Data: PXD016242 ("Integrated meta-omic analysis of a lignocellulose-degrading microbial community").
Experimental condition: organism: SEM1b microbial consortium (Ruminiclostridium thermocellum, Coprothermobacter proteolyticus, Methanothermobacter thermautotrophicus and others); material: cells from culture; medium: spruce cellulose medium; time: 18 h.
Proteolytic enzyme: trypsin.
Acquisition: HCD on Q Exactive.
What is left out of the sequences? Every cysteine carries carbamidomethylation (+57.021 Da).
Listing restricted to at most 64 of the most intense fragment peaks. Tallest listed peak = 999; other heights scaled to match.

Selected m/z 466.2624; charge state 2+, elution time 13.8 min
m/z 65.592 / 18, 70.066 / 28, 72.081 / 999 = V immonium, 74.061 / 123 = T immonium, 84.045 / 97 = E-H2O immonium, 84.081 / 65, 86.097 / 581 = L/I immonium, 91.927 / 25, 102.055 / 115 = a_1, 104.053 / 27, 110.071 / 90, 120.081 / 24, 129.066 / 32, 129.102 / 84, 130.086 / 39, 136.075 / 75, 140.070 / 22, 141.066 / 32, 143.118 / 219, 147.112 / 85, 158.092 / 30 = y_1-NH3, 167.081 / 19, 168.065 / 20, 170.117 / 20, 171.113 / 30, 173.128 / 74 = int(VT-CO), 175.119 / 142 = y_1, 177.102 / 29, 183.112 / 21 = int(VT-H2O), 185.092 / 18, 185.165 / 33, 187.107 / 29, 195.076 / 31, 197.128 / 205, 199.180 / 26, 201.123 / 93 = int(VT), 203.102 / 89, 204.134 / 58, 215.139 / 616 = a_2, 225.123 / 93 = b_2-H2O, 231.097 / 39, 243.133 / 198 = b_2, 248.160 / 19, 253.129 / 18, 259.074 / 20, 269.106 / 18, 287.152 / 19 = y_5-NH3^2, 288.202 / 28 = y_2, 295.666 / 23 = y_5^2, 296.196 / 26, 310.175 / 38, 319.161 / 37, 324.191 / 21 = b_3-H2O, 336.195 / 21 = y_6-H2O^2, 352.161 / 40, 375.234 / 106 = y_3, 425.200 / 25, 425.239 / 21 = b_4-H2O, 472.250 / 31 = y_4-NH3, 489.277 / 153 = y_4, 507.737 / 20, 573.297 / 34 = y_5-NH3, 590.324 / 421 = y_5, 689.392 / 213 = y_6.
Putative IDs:
- ELVTNSLR	99%
Formula: C39H70N12O14
Precursor mass error: -3.4 ppm
Matched intensity: 71%
Cleavages seen: 6 of 7
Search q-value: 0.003
Source protein: cysteine-S-conjugate beta-lyase (Cthe_2800, A3DJ70)
Protein's organism: Acetivibrio thermocellus
Precursor neutral mass: 930.510 Da